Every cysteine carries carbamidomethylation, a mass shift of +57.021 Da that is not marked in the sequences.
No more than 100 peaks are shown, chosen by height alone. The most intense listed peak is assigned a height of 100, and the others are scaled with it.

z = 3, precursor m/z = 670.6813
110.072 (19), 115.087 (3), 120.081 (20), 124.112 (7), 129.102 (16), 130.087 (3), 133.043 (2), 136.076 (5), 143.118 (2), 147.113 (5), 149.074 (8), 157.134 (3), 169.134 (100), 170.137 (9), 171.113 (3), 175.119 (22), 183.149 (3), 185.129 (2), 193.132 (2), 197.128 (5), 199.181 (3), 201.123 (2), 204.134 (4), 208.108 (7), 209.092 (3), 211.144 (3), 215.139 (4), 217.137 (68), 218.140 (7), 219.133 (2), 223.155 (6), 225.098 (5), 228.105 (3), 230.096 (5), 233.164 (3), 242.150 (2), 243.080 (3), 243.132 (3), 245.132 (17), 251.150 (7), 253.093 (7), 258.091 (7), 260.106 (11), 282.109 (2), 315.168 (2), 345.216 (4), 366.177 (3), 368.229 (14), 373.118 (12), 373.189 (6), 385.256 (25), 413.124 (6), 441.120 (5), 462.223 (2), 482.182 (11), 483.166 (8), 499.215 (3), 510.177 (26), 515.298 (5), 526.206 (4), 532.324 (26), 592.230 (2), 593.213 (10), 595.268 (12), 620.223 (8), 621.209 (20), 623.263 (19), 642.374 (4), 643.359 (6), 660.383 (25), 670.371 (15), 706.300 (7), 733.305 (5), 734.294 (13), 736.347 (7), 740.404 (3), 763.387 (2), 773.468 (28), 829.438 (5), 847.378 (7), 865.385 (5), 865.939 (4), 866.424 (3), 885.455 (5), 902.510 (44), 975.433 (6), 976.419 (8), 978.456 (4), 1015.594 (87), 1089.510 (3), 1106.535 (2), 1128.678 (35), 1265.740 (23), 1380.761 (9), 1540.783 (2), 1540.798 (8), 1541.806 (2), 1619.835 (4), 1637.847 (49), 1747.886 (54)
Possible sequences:
  LMQPCDHIIEIQFPLR, firm, 99%
Mods: only the fixed ones
Elemental formula: C90H144N24O24S2
Calculated monoisotopic mass: 2009.0227 Da
Error: -0.3 ppm
Matched intensity: 65%
Cleavages seen: 13 of 15
Measured neutral mass: 2009.022 Da
Order not shown by the fragments: L1-M2, P14-L15
Peak identities:
1015.594 → y8
217.137 → a2
1747.886 → y14-H2O
1637.847 → y13
902.510 → y7
1128.678 → y9
773.468 → y6
510.177 → int(PCDH)
532.324 → y4
385.256 → y3
660.383 → y5
1265.740 → y10
175.119 → y1
120.081 → immonium F
623.263 → int(PCDHI)
110.072 → immonium H
245.132 → b2
368.229 → y3-NH3
373.118 → int(PCD)
260.106 → int(MQ)
1380.761 → y11
1540.798 → y12
736.347 → int(PCDHII)
253.093 → int(DH)
251.150 → int(HI)
218.140 → a2 13C
258.091 → int(PC)
413.124 → int(CDH)
223.155 → int(HI-CO)
373.189 → b3
643.359 → y5-NH3
225.098 → int(DH-CO)
230.096 → int(PC-CO)
515.298 → y4-NH3
526.206 → int(CDHI)
1619.835 → y13-H2O
215.139 → int(IE-CO)
211.144 → int(PL)
243.132 → int(IE)
183.149 → int(PL-CO)
366.177 → int(DHI)
133.043 → immonium C(cam)
242.150 → int(IQ)
193.132 → y3 2+
1541.806 → y12 13C

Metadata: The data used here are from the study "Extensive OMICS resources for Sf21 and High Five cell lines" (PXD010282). The study covers Spodoptera frugiperda and Trichoplusia ni. Recorded for this sample: strain: Sf21; material: cells; extract: tryptic peptides, high pH reversed-phase prefractionated; method: MaxQuant Andromeda peak list, HCD FTMS. Enzyme used for proteolysis: trypsin. The peak lists were processed by MaxQuant, which moves fragments of known charge to their 1+ m/z.